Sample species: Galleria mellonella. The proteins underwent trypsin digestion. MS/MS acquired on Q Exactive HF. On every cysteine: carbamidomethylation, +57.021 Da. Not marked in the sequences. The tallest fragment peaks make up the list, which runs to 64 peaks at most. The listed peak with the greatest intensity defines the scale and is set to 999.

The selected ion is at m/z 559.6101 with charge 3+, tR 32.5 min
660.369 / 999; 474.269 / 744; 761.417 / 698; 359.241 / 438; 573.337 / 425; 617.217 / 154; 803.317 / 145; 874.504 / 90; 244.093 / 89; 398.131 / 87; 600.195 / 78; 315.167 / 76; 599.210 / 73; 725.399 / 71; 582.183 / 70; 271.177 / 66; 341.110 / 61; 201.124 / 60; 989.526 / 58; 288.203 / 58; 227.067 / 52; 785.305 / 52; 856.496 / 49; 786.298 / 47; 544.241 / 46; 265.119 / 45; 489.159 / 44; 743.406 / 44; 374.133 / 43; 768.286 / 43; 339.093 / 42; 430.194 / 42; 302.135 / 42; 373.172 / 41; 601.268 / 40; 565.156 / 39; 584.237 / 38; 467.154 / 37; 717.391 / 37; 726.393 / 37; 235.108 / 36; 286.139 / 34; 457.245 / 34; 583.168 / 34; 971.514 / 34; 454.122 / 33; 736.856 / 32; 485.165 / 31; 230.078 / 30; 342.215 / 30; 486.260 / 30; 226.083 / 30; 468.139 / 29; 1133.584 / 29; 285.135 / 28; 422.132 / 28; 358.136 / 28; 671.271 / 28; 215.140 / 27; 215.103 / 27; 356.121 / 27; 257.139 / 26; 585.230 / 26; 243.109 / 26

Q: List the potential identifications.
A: SVQDNGSDLTSVDALR (99%)

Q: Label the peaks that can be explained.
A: 288.203 -> y2, 359.241 -> y3, 474.269 -> y4, 573.337 -> y5, 660.369 -> y6, 761.417 -> y7, 874.504 -> y8, 989.526 -> y9, 1133.584 -> y11, 315.167 -> b3, 430.194 -> b4, 544.241 -> b5, 803.317 -> b8, 271.177 -> y2-NH3, 342.215 -> y3-NH3, 457.245 -> y4-NH3, 743.406 -> y7-H2O, 856.496 -> y8-H2O, 971.514 -> y9-H2O, 486.260 -> y9-H2O²⁺, 736.856 -> y14-H2O²⁺, 584.237 -> b6-NH3, 671.271 -> b7-NH3, 785.305 -> b8-H2O, 786.298 -> b8-NH3, 215.103 -> int(VD), 215.140 -> int(LT), 230.078 -> int(DN), 244.093 -> int(QD), 286.139 -> int(VDA), 302.135 -> int(SVD), 358.136 -> int(QDN), 373.172 -> int(GSDL), 374.133 -> int(DNGS)

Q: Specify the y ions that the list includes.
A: y2, y3, y4, y5, y6, y7, y8, y9 and y11.

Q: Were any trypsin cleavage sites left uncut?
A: Zero missed sites.

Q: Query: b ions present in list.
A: b3, b4, b5 and b8.